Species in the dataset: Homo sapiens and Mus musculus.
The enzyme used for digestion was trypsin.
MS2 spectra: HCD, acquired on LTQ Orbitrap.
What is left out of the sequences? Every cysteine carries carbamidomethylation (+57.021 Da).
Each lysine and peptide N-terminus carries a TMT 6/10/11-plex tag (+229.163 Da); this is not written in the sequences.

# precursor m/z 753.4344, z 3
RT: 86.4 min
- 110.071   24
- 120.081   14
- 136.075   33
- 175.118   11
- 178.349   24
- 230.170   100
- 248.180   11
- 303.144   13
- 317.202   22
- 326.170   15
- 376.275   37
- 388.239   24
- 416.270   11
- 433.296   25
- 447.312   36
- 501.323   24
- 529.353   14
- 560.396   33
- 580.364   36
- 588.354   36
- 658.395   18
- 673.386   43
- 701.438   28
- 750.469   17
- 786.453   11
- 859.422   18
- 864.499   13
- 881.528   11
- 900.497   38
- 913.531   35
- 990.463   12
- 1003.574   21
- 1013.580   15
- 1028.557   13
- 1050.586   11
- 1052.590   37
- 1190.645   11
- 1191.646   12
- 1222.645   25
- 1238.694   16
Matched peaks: 376.28 -> y1+ +K, 433.30 -> y2+ +G, 580.36 -> y3+ +F, 750.47 -> y5+ +GI, 913.53 -> y6+ +Y, 1028.56 -> y7+ +D, 1238.69 -> y9+ +PI, 317.20 -> b1+ +S, 388.24 -> b2+ +A, 501.32 -> b3+ +I, 588.35 -> b4+ +S, 701.44 -> b5+ +I, 864.50 -> b6+ +Y, 673.39 -> b10++, 416.27 -> y2-NH3+, 1003.57 -> b7-NH3+, 326.17 -> int(PID), 120.08 -> imm F, 136.08 -> imm Y, 230.17 -> cleaved tag
Possible sequences: {"SAISIYRPIDYGIFGK": "very strong, 99%"}
Mods: only the fixed ones
Chemical formula: C101[13C]8H170N22[15N]2O27
Monoisotopic mass: 2257.2876 Da
Mass error: -2.8 ppm
Intensity explained: 59%
Bonds covered: 13 of 15
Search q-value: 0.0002
Order not shown by the fragments: P8-I9, G12-I13